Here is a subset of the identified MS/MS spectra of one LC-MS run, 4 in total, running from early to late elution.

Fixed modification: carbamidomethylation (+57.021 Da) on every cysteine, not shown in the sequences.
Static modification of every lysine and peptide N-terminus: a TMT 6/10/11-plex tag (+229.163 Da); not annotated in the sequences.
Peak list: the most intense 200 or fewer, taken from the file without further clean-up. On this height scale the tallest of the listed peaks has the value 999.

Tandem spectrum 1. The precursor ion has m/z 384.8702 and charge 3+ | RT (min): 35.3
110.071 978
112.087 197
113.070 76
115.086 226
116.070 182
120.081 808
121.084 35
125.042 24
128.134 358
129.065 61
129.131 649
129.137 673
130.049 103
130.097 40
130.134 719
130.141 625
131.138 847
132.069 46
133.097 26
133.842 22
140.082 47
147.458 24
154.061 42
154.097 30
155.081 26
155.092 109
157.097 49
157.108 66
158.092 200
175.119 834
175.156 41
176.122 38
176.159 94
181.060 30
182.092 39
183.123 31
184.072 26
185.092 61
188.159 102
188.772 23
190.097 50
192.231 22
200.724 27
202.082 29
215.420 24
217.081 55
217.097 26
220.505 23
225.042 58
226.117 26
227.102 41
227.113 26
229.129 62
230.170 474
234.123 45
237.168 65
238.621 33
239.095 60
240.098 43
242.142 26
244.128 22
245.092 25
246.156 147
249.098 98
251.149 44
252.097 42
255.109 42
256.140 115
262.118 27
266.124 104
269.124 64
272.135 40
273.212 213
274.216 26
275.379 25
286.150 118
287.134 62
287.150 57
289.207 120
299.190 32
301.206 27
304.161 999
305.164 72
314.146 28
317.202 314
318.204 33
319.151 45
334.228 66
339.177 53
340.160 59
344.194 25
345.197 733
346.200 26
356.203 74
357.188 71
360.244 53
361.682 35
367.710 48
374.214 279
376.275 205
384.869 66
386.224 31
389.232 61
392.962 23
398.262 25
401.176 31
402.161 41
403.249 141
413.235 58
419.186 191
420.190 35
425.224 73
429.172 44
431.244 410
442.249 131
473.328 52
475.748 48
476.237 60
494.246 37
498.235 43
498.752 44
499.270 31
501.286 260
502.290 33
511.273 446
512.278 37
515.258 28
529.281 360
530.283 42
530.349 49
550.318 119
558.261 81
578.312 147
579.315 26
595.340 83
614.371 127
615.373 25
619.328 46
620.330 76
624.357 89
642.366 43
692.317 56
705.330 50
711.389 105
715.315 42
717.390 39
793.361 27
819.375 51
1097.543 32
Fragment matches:
175.119: y1 +R
304.161: y2 +E
419.186: y3 +D
361.682: y5(2+) +FR
317.202: b1 +S
431.244: b2 +N
578.312: b3 +F
367.710: b4(2+) +R
425.224: b5(2+) +D
157.108: y1-18
158.092: y1-17
286.150: y2-18
287.134: y2-17
401.176: y3-18
402.161: y3-17
558.261: y4-17
705.330: y5-17
819.375: y6-17
413.235: b2-18
717.390: b4-17
289.207: a1
403.249: a2
550.318: a3
384.869: prec(3+)
112.087: immonium R-17
120.081: immonium F
230.170: cleaved tag
128.134: reporter
129.131: reporter
129.137: reporter
130.134: reporter
130.141: reporter
131.138: reporter
121.084: immonium F M+1
176.122: y1 M+1
305.164: y2 M+1
318.204: b1 M+1
420.190: y3 M+1
579.315: b3 M+1
Possible sequences:
1) SNFRDER (confident, 99%)
Precursor mass error: +0.1 ppm
Another precursor seems to contribute: DPSIHQAR, 3+, precursor 384.88. Ions: y2 246.156, y3 374.214, b2 442.249, y4 511.273, b3 529.281, y5 624.357, b4 642.366, y6 711.389

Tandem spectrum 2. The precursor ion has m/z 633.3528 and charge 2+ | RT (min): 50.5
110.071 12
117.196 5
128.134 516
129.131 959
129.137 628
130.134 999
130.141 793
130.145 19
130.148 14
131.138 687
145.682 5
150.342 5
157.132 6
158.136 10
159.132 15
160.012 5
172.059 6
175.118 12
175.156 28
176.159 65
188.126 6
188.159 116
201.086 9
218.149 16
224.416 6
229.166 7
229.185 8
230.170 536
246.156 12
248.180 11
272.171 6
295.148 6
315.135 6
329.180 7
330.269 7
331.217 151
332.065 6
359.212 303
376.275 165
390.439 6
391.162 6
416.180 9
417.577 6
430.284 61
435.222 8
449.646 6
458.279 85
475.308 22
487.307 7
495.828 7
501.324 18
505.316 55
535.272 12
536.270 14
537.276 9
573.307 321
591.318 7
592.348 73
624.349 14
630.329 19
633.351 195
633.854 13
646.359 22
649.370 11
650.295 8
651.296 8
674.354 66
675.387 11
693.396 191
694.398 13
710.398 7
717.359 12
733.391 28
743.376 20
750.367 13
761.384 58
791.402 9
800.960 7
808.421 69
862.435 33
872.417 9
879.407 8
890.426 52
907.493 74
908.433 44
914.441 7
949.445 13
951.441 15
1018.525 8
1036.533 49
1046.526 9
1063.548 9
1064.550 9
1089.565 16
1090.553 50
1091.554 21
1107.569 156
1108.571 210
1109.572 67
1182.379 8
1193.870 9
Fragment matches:
376.275: y1 +K
505.316: y2 +E
592.348: y3 +S
693.396: y4 +T
808.421: y5 +D
907.493: y6 +V
359.212: b1 +E
458.279: b2 +V
573.307: b3 +D
674.354: b4 +T
761.384: b5 +S
890.426: b6 +E
487.307: y2-18
675.387: y4-18
791.402: y5-17
743.376: b5-18
872.417: b6-18
331.217: a1
430.284: a2
646.359: a4
733.391: a5
862.435: a6
624.349: prec-18(2+)
633.351: prec(2+)
230.170: cleaved tag
128.134: reporter
129.131: reporter
129.137: reporter
130.134: reporter
130.141: reporter
130.145: reporter
130.148: reporter
131.138: reporter
633.854: prec(2+) M+1
694.398: y4 M+1
Possible sequences:
1) EVDTSEK (confident, 99%)
Precursor mass error: -0.5 ppm

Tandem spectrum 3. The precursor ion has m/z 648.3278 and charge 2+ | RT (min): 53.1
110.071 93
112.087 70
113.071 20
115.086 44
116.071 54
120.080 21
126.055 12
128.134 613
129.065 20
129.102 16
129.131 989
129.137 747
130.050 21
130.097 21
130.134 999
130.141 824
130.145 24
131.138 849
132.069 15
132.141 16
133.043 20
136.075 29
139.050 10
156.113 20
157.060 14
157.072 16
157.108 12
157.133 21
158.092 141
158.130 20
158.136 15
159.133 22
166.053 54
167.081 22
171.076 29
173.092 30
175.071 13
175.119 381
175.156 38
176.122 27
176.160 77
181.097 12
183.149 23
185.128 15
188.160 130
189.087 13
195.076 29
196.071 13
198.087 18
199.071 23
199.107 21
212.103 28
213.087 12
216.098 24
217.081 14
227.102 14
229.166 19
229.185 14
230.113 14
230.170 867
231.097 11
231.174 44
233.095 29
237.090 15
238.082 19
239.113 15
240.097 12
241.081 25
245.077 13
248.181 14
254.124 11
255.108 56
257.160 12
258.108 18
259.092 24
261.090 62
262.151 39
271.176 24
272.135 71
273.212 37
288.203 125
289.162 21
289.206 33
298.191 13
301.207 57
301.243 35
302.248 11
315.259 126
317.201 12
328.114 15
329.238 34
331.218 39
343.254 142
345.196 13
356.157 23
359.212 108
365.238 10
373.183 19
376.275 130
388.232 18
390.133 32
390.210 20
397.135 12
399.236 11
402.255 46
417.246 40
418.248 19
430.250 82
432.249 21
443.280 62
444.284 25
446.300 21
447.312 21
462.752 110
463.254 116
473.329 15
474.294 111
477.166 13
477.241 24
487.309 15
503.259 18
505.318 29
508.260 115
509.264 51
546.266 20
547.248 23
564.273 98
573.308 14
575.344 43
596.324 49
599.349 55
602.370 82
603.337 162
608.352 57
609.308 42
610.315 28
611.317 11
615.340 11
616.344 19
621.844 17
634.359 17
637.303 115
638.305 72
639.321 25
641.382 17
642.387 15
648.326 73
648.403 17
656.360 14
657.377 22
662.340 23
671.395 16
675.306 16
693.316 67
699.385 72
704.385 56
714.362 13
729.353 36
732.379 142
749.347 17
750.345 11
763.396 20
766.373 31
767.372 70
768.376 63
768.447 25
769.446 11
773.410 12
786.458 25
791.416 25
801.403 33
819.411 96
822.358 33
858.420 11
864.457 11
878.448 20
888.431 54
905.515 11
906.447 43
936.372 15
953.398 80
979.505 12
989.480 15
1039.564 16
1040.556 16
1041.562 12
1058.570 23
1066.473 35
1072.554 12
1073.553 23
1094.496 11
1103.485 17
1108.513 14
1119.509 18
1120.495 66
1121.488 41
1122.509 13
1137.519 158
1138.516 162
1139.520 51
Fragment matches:
175.119: y1 +R
289.162: y2 +N
390.210: y3 +T
477.241: y4 +S
564.273: y5 +S
693.316: y6 +E
822.358: y7 +E
953.398: y8 +M
343.254: b1 +L
474.294: b2 +M
603.337: b3 +E
732.379: b4 +E
819.411: b5 +S
906.447: b6 +S
157.108: y1-18
158.092: y1-17
272.135: y2-17
373.183: y3-17
546.266: y5-18
547.248: y5-17
675.306: y6-18
936.372: y8-17
714.362: b4-18
801.403: b5-18
888.431: b6-18
989.480: b7-18
315.259: a1
446.300: a2
575.344: a3
704.385: a4
791.416: a5
878.448: a6
639.321: prec-18(2+)
648.326: prec(2+)
390.133: internal MEE
477.166: internal MEES
112.087: immonium R-17
230.170: cleaved tag
128.134: reporter
129.131: reporter
129.137: reporter
130.134: reporter
130.141: reporter
130.145: reporter
131.138: reporter
132.141: reporter M+1
176.122: y1 M+1
231.174: cleaved tag M+1
Possible sequences:
1) LMEESSTNR (confident, 99%)
Precursor mass error: +1.6 ppm

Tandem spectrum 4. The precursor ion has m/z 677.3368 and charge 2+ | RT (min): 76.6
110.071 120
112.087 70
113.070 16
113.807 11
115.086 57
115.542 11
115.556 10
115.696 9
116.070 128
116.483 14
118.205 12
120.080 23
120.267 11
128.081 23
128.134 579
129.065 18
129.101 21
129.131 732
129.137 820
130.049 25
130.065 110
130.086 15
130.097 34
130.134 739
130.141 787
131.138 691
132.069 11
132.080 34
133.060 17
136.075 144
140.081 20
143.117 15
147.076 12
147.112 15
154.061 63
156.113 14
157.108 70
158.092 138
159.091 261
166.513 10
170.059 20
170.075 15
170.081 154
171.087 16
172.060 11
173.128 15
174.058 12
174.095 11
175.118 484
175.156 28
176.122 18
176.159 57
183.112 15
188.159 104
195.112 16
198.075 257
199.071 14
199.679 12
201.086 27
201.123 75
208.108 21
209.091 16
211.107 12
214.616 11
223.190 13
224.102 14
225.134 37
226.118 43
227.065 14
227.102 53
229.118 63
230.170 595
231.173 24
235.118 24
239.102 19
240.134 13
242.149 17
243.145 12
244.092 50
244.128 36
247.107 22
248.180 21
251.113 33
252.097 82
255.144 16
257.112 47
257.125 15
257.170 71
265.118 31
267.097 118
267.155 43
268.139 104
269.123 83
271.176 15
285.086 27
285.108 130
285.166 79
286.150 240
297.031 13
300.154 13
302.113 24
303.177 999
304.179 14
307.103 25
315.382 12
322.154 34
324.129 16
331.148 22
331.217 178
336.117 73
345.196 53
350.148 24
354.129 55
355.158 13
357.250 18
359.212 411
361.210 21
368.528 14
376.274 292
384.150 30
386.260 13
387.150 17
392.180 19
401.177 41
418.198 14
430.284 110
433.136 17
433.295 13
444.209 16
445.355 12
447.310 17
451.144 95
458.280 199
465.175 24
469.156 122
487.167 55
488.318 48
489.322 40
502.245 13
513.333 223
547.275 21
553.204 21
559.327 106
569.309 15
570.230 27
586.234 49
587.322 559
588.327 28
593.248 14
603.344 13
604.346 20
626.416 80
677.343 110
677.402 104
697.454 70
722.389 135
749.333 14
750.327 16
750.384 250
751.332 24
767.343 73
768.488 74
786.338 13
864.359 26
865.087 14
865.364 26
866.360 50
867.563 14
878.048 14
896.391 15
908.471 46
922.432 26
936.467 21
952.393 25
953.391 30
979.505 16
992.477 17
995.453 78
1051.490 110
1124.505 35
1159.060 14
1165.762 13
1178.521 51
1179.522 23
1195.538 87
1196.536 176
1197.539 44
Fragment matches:
175.118: y1 +R
303.177: y2 +Q
418.198: y3 +D
767.343: y5 +YW
896.391: y6 +E
995.453: y7 +V
359.212: b1 +E
458.280: b2 +V
587.322: b3 +E
750.384: b4 +Y
936.467: b5 +W
1051.490: b6 +D
157.108: y1-18
158.092: y1-17
285.166: y2-18
286.150: y2-17
401.177: y3-17
749.333: y5-18
569.309: b3-18
331.217: a1
430.284: a2
559.327: a3
722.389: a4
908.471: a5
201.123: internal VE-28
211.107: internal VE-18
229.118: internal VE
244.092: internal DQ
302.113: internal WD
322.154: internal YW-28
350.148: internal YW
392.180: internal VEY
465.175: internal YWD
112.087: immonium R-17
136.075: immonium Y
159.091: immonium W
230.170: cleaved tag
128.134: reporter
129.131: reporter
129.137: reporter
130.134: reporter
130.141: reporter
131.138: reporter
176.122: y1 M+1
231.173: cleaved tag M+1
304.179: y2 M+1
588.327: b3 M+1
Possible sequences:
1) EVEYWDQR (confident, 99%)
Precursor mass error: +2.0 ppm

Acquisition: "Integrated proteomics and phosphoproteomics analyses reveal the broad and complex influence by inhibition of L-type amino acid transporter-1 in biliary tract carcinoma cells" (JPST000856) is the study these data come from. The material is from Homo sapiens. Experimental condition: strain: KKU-100; material: biliary tract cancer cells; extract: whole proteome. Protease used: trypsin. Spectra from Q Exactive.